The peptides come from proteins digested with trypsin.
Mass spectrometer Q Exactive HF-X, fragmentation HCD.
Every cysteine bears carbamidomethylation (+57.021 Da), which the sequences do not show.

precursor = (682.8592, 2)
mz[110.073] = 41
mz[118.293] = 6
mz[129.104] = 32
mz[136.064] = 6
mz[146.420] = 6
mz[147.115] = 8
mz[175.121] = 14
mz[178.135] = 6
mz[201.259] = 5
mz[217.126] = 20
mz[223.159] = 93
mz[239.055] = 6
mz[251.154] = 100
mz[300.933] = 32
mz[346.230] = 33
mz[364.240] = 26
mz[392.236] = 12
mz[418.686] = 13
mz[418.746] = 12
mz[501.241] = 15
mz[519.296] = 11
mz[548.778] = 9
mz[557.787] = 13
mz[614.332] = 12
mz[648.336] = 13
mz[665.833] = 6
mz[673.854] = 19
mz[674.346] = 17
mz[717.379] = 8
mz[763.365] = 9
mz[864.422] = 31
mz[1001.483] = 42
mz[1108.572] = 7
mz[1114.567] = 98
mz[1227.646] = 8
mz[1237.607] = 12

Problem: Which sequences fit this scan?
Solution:
* HILHTDEGTSVR: very high, 99%

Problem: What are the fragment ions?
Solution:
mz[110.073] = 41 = imm. H
mz[118.293] = 6 = ?
mz[129.104] = 32 = ?
mz[136.064] = 6 = ?
mz[146.420] = 6 = ?
mz[147.115] = 8 = ?
mz[175.121] = 14 = y(1)
mz[178.135] = 6 = ?
mz[201.259] = 5 = ?
mz[217.126] = 20 = ?
mz[223.159] = 93 = a(2)
mz[239.055] = 6 = ?
mz[251.154] = 100 = b(2)
mz[300.933] = 32 = ?
mz[346.230] = 33 = b(3)-H2O
mz[364.240] = 26 = b(3)
mz[392.236] = 12 = ?
mz[418.686] = 13 = ?
mz[418.746] = 12 = ?
mz[501.241] = 15 = y(9)^2
mz[519.296] = 11 = y(5)
mz[548.778] = 9 = y(10)-H2O^2
mz[557.787] = 13 = y(10)^2
mz[614.332] = 12 = y(11)^2
mz[648.336] = 13 = y(6)
mz[665.833] = 6 = ?
mz[673.854] = 19 = p-H2O^2
mz[674.346] = 17 = p-NH3^2
mz[717.379] = 8 = b(6)
mz[763.365] = 9 = y(7)
mz[864.422] = 31 = y(8)
mz[1001.483] = 42 = y(9)
mz[1108.572] = 7 = ?
mz[1114.567] = 98 = y(10)
mz[1227.646] = 8 = y(11)
mz[1237.607] = 12 = ?

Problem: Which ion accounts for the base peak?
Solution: m/z 251.154 represents b(2), namely the first 2 residues (HI), charge 1+.

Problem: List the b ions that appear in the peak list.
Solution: b2, b3 and b6.

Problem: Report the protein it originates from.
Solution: HTH cro/C1-type domain-containing protein (BTBSAS_10123, A0A1D2LX34, Brochothrix thermosphacta), residues 118 to 129.